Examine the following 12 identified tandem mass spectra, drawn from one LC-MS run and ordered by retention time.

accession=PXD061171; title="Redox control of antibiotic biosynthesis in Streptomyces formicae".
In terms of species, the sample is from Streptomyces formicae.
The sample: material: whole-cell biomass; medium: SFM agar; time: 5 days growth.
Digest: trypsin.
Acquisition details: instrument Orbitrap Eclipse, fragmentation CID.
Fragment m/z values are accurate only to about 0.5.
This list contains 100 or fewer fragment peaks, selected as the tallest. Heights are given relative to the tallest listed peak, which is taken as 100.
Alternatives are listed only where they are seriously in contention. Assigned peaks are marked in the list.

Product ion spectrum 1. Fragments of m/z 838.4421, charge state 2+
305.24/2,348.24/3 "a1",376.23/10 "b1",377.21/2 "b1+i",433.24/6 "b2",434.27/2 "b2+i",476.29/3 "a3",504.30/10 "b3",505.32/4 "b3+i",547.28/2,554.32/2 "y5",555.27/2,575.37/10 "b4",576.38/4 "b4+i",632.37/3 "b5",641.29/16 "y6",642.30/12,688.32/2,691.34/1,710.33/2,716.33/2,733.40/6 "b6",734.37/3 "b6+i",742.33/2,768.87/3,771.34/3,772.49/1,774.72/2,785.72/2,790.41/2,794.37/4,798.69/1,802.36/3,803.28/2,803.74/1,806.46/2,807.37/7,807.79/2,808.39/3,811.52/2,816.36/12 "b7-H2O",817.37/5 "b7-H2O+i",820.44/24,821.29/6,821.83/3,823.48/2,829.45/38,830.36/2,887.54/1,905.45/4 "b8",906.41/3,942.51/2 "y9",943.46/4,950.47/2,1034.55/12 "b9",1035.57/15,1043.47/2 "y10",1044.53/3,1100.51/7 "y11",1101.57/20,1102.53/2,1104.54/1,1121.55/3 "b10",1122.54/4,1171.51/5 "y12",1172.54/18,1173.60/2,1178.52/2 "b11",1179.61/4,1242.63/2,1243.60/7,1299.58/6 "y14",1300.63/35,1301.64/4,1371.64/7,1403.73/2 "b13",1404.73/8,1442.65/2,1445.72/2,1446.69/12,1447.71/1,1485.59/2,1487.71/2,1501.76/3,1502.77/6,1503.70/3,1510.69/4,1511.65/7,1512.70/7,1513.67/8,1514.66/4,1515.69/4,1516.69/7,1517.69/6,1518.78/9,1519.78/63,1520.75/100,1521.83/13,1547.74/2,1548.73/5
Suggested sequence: (+304.21)-AGAAGTTAESGPQPR with an M+1 precursor
Match probability: 98%
Calculated monoisotopic mass: 1673.8658 Da
Stretches of unproven order: T7-A8, P12-Q13, P14-R15

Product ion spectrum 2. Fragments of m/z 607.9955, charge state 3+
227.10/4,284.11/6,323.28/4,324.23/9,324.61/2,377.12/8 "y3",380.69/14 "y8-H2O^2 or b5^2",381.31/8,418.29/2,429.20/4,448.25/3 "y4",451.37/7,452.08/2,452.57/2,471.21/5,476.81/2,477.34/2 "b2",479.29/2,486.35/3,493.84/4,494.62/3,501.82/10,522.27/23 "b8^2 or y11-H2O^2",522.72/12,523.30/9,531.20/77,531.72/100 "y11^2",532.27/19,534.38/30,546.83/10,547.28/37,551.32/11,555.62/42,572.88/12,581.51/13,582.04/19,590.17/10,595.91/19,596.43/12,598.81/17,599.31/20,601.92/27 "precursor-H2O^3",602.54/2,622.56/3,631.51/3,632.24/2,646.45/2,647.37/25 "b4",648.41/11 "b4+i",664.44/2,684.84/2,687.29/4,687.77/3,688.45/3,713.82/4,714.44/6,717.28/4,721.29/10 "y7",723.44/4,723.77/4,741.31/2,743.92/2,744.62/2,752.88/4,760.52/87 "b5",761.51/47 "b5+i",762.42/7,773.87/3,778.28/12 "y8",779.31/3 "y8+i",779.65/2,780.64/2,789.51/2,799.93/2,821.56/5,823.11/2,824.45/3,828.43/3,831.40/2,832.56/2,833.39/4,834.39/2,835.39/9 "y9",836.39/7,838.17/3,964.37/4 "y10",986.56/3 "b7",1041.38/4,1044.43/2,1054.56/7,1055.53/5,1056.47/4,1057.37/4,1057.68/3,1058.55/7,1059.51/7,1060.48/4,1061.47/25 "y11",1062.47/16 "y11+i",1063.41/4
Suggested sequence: (+304.21)-ATVALPEGGGDTATTR with an M+1 precursor
Match probability: 99%
Calculated monoisotopic mass: 1819.9600 Da
Stretches of unproven order: A1-T2, V3-A4, G10-T12, T14-R16

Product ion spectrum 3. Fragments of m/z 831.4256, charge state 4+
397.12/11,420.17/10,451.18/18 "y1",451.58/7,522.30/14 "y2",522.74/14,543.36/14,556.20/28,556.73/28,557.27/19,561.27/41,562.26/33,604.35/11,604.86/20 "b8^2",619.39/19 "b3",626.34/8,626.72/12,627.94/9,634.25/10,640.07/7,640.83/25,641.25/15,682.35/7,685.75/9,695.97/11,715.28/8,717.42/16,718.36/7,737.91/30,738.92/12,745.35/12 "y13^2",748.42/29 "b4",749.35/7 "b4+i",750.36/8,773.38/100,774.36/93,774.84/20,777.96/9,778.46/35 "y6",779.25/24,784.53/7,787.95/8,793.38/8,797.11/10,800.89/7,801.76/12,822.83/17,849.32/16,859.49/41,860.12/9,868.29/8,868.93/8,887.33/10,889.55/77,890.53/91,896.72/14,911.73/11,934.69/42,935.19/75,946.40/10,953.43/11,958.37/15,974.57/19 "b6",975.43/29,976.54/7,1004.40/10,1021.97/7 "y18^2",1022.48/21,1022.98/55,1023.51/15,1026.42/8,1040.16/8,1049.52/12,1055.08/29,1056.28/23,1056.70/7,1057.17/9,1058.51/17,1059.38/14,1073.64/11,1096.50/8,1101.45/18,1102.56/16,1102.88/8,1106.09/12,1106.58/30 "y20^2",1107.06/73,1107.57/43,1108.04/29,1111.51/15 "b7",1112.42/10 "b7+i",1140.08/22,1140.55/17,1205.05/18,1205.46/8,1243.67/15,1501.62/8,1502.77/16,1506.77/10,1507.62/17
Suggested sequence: (+304.21)-GQEEPEHPAPTLELTAASDEHGGAAAK(+304.21) with an M+1 precursor
Match probability: 90%
Calculated monoisotopic mass: 3320.6770 Da
Stretches of unproven order: G1-E3, P5-E6, P10-L14, T15-H21, G22-A25

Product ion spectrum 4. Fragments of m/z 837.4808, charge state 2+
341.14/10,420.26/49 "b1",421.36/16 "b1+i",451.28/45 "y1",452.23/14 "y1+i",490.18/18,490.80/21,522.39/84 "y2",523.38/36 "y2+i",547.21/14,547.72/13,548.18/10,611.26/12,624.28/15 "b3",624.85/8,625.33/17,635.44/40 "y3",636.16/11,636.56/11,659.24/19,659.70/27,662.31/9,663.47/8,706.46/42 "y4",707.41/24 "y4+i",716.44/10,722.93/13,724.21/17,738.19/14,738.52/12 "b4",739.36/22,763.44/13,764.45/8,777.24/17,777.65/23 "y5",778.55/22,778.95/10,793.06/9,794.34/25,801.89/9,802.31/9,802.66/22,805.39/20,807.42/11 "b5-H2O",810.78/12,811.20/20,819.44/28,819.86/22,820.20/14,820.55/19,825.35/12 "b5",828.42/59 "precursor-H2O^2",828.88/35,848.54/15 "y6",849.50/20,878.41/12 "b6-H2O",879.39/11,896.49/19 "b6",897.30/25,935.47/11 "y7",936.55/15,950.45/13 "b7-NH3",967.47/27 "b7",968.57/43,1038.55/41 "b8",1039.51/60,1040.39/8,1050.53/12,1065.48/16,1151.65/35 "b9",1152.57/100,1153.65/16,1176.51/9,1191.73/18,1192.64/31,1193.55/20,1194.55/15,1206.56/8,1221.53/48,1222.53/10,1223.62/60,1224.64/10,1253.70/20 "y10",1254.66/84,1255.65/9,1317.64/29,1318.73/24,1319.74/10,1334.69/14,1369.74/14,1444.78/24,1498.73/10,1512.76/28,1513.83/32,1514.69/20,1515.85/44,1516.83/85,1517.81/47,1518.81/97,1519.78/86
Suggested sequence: (+304.21)-DGFNSAAAIAK(+304.21) with an M+1 precursor
Match probability: 99%
Calculated monoisotopic mass: 1671.9441 Da
Stretches of unproven order: G2-F3

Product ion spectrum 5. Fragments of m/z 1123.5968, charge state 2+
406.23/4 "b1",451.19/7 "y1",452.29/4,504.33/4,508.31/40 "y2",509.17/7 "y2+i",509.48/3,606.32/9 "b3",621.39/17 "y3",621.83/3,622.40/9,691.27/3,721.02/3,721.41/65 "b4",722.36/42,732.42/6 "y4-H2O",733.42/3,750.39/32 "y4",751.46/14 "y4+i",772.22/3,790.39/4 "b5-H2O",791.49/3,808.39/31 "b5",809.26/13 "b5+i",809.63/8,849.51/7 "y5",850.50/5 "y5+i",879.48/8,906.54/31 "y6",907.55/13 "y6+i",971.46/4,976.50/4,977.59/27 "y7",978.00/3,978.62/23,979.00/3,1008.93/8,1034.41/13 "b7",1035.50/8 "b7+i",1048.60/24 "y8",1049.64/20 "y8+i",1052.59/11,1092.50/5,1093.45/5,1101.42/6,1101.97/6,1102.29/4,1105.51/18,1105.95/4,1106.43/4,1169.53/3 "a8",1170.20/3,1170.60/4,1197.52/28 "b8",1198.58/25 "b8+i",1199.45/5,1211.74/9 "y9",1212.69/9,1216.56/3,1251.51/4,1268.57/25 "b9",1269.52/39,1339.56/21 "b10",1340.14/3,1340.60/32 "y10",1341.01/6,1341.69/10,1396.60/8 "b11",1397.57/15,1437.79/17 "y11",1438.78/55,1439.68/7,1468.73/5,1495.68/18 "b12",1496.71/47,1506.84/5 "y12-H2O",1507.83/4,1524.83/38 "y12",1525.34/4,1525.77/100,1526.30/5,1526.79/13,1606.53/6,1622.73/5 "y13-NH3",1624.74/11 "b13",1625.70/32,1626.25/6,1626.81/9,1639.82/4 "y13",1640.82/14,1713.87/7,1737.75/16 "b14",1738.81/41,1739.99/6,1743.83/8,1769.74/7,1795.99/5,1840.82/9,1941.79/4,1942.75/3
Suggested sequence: (+304.21)-TAEDSPEYAAGVEIGK(+304.21) with an M+1 precursor
Match probability: 99%
Calculated monoisotopic mass: 2244.1771 Da
Stretches of unproven order: A2-E3

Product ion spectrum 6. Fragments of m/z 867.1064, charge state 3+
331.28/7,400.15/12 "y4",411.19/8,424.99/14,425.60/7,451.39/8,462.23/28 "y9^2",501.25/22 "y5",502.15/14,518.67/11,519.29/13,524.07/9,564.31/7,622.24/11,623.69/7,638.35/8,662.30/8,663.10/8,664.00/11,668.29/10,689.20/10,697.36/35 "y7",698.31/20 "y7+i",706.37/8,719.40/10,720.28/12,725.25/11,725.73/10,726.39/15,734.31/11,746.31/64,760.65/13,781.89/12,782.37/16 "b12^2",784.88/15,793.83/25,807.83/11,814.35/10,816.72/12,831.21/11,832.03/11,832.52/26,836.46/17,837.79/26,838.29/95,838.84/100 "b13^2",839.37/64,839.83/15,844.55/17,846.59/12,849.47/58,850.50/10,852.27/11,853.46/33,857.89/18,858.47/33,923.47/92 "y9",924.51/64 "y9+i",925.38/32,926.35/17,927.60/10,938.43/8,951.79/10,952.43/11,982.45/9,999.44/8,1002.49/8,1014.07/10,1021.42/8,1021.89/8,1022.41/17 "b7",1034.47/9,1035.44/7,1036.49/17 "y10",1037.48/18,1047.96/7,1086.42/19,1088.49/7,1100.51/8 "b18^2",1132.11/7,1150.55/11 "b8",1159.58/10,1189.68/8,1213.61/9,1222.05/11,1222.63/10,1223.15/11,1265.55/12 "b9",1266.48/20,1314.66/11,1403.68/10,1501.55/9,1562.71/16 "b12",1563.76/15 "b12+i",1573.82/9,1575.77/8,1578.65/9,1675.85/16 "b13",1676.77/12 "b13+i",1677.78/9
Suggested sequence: (+304.21)-GDPTYSPQDPAELPEPVTPAGR with an M+1 precursor
Match probability: 90%
Calculated monoisotopic mass: 2597.2934 Da
Stretches of unproven order: G1-P7, P10-E12, P14-E15, P16-V17, P19-R22

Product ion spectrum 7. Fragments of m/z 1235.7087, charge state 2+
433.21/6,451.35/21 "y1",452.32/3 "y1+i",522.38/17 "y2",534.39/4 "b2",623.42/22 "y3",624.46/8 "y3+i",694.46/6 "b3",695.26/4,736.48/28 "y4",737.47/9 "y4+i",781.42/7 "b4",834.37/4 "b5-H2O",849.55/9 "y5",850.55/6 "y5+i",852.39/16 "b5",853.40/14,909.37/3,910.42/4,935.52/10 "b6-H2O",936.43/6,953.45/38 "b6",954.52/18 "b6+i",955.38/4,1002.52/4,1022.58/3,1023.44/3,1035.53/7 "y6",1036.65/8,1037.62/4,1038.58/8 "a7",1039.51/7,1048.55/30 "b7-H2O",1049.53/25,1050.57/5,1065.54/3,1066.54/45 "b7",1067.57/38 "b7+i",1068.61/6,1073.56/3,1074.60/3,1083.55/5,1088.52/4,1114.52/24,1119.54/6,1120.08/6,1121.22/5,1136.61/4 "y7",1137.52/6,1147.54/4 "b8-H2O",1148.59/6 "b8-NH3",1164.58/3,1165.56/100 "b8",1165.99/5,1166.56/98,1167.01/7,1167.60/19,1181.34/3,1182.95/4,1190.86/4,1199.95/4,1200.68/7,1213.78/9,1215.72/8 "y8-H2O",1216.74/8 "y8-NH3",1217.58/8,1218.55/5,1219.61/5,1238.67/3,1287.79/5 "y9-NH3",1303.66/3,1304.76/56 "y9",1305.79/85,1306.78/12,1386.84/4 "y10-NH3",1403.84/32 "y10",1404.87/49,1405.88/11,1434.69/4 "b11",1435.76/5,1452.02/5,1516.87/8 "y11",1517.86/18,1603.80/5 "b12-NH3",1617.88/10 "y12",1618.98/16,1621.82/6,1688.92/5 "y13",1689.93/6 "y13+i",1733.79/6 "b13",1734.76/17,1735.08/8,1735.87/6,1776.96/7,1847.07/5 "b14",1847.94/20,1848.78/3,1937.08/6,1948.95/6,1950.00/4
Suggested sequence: (+304.21)-QTC(+57.02)SATIVAPTWILTAK(+304.21) with an M+1 precursor
Match probability: 99%
Calculated monoisotopic mass: 2468.3958 Da
Stretches of unproven order: Q1-T2, A9-P10

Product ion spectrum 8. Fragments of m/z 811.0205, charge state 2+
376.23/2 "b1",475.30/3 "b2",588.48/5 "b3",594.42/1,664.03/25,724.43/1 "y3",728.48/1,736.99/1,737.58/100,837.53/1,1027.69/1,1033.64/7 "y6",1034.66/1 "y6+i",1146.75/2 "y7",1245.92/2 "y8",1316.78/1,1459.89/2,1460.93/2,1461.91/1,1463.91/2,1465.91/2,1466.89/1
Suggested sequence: (+304.21)-AVLPVLC(+57.02)LK(+304.21)
Match probability: 90%
Calculated monoisotopic mass: 1620.0294 Da
Peptide ends: one end was not made by the enzyme
Stretches of unproven order: P4-L6, C7-K9

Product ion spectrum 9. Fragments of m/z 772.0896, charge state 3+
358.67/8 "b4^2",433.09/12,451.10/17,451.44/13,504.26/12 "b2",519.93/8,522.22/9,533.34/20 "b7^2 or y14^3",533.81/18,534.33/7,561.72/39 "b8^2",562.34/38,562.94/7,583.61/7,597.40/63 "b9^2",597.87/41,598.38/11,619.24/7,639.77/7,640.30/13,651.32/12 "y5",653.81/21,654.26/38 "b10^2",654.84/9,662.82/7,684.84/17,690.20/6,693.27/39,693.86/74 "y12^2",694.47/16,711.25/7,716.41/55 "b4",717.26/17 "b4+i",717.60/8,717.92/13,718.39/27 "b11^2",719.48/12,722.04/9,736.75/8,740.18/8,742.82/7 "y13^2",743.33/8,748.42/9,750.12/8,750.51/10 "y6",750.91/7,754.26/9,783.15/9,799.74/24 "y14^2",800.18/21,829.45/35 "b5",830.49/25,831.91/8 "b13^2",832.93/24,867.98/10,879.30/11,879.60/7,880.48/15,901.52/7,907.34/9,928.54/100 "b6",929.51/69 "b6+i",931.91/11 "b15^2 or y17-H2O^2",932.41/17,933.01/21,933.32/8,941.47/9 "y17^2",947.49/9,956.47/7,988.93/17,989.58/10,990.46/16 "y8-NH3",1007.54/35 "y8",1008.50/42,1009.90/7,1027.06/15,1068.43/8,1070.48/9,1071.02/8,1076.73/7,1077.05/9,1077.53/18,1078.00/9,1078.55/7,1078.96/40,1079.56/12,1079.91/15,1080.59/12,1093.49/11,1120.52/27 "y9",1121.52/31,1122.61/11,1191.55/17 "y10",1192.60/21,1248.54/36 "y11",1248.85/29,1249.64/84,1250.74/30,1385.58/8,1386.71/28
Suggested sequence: (+304.21)-QAPDLVHGAIQEVAELYR with an M+1 precursor
Match probability: 98%
Calculated monoisotopic mass: 2312.2449 Da
Stretches of unproven order: P3-D4, A14-R18

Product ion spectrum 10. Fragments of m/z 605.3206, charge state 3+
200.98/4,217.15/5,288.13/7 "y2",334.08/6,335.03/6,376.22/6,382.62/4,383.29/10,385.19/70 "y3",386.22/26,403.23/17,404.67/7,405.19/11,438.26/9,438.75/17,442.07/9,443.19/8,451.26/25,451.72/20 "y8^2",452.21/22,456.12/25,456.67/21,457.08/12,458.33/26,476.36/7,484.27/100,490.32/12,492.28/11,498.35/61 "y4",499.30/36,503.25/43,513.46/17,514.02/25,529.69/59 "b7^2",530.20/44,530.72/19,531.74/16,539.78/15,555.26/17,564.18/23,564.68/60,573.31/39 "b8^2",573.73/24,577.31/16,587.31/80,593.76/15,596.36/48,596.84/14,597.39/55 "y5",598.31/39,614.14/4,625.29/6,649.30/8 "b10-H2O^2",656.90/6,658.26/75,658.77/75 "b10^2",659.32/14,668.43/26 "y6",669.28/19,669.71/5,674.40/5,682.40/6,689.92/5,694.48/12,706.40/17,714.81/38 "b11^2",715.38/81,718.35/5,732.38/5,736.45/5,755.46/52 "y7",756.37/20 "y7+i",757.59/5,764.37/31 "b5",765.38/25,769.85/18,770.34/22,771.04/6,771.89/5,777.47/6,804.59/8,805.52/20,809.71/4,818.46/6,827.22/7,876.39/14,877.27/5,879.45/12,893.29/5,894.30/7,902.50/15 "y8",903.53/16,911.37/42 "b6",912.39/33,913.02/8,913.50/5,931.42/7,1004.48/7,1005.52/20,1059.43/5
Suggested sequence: (+304.21)-DDGDGFFSAVLPLR with an M+1 precursor
Match probability: 90%
Calculated monoisotopic mass: 1811.9379 Da
Stretches of unproven order: D1-G5, L13-R14

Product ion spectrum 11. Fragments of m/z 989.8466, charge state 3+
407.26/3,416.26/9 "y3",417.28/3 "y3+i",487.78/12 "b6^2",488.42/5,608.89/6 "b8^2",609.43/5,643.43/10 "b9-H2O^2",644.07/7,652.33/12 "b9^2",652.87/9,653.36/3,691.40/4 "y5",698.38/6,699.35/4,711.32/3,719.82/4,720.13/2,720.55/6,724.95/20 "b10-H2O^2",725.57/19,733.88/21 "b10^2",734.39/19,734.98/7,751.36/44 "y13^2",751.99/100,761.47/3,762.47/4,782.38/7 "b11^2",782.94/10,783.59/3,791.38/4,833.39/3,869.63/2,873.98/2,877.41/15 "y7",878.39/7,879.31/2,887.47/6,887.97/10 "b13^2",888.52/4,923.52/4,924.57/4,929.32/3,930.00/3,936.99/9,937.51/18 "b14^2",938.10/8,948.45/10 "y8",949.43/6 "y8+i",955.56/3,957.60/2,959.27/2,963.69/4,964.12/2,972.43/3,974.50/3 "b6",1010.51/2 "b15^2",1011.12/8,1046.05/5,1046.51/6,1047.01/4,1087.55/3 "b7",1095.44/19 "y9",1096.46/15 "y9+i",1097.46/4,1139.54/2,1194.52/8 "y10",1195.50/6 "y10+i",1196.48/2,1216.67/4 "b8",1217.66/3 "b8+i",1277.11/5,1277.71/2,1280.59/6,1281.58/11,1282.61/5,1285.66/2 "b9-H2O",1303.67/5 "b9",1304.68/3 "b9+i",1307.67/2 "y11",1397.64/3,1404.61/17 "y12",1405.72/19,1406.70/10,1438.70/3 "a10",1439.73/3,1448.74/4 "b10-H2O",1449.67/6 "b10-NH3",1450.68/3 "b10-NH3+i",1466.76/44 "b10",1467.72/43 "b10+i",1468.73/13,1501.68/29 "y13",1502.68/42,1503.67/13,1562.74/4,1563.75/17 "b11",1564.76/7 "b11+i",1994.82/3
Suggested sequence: (+304.21)-RDVIADLESYPPLVFAGEC(+57.02)DQLR
Match probability: 99%
Calculated monoisotopic mass: 2966.5132 Da
Peptide ends: one end was not made by the enzyme
Stretches of unproven order: R1-D6, G17-E18, C19-D20, Q21-R23

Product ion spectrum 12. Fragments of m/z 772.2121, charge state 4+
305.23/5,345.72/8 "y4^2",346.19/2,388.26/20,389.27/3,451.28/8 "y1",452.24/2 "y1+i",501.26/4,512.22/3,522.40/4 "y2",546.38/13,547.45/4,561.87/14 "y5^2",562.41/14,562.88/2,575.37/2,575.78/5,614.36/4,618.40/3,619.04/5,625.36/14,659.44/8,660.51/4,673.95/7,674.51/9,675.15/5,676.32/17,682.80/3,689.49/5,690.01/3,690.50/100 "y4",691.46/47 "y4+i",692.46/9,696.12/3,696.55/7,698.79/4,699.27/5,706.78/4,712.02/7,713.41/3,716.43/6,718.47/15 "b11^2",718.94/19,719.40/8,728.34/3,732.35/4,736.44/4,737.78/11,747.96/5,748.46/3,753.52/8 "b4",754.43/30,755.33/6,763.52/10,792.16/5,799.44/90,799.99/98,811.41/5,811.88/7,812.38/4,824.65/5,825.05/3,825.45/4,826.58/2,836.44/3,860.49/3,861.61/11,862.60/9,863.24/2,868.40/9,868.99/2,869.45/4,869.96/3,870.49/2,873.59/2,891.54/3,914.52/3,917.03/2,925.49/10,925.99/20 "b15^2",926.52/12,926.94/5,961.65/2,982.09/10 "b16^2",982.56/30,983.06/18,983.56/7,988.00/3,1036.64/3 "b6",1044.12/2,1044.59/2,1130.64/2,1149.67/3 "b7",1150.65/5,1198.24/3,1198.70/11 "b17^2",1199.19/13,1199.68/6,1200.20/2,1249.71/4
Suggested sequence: (+304.21)-YLTAPWIGSAAVSDLLK(+304.21)PAAK(+304.21) with an M+1 precursor
Match probability: 90%
Calculated monoisotopic mass: 3083.8205 Da
Stretches of unproven order: Y1-A4, P5-W6, G8-A11, V12-L15, P18-A19